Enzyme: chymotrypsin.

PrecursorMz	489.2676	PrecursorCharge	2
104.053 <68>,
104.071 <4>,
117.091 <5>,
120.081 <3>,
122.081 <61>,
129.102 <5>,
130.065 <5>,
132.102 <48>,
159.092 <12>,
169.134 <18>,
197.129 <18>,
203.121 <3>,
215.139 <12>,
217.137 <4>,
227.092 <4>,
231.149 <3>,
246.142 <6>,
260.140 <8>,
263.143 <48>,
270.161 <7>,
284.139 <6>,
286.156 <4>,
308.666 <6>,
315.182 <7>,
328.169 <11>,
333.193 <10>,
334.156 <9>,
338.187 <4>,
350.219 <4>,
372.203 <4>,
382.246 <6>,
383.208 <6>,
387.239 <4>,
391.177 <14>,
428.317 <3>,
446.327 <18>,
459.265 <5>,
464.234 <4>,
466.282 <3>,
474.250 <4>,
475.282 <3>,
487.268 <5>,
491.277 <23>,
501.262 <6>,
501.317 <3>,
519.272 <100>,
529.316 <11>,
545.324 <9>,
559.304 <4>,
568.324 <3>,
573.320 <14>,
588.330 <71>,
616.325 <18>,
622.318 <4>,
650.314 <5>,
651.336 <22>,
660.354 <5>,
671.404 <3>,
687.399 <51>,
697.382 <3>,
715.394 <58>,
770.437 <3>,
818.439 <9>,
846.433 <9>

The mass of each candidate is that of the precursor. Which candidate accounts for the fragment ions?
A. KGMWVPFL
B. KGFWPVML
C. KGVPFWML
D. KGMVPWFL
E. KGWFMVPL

B (KGFWPVML).

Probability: 0.99
Fragment assignments:
132.10 y(1)
263.14 y(2)
459.27 y(4)
333.19 b(3)
519.27 b(4)
260.14 b(4)++
616.33 b(5)
308.67 b(5)++
715.39 b(6)
846.43 b(7)
315.18 b(3)-H2O
501.26 b(4)-H2O
697.38 b(6)-H2O
491.28 a(4)
588.33 a(5)
687.40 a(6)
818.44 a(7)
169.13 internal PV-CO
197.13 internal PV
284.14 internal WP
328.17 internal PVM
334.16 internal FW
383.21 internal WPV
391.18 internal GFW
104.05 immonium M
120.08 immonium F
159.09 immonium W